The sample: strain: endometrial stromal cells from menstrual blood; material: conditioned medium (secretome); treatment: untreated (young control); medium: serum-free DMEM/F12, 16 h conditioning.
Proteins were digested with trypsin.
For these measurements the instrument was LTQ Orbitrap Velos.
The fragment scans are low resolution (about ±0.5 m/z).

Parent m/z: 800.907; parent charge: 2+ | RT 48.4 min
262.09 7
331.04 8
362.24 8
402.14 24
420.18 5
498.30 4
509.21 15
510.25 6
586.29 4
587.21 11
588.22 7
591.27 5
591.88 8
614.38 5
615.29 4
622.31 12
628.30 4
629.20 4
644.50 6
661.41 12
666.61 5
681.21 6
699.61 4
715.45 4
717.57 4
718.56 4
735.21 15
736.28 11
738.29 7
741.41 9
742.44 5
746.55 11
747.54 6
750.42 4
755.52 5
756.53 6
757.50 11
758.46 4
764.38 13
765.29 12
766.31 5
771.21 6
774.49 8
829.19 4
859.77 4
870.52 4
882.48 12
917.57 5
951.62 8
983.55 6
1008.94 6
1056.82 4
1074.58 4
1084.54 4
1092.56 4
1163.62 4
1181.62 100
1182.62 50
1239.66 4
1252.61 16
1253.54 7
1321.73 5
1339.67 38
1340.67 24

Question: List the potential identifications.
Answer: TC(+57.02)SAPTTFLLFSQK, high, 99%

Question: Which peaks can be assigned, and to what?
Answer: 262.09 b2 | 331.04 b3-H2O | 362.24 y3 | 402.14 b4-H2O | 420.18 b4 | 509.21 y4 | 510.25 y4 iso1 | 591.27 y10 2+ | 622.31 y5 | 661.41 y12-H2O 2+ | 735.21 y6 | 741.41 y13-H2O 2+ | 750.42 y13 2+ | 882.48 y7 | 983.55 y8 | 1074.58 b10-H2O | 1084.54 y9 | 1092.56 b10 | 1163.62 y10-H2O | 1181.62 y10 | 1182.62 y10 iso1 | 1239.66 b11 | 1252.61 y11 | 1253.54 y11 iso1 | 1321.73 y12-H2O | 1339.67 y12 | 1340.67 y12 iso1

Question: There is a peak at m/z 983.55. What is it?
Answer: m/z: 983.55 | Ion: y8 | Description: the last 8 residues (TFLLFSQK), charge 1+

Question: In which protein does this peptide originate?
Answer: Low-density lipoprotein receptor-related protein 6 (LRP6, O75581), residues 928 to 941.